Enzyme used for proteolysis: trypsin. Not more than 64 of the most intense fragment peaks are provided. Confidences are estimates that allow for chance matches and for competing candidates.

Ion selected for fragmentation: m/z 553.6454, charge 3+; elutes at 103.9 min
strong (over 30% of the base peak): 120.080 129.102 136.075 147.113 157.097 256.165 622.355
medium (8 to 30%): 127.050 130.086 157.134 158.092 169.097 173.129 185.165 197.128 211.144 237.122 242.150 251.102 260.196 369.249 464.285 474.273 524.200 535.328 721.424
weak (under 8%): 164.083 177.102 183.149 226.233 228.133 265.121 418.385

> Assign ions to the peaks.
y1 +K (147.113), y2 +L (260.196), y4 +GF (464.285), y5 +A (535.328), y6 +S (622.355), y7 +V (721.424), b2 +GV (157.097), b3 +V (256.165), b4 +I (369.249), y1-NH3 (130.086), a2 (129.102), int AGV (228.133), int IAG (242.150), immonium F (120.080)

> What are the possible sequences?
GVVIAGVGNGNVSAGFLK
Confidence: 99%

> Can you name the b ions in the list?
b2, b3 and b4.

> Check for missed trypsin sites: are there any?
None present.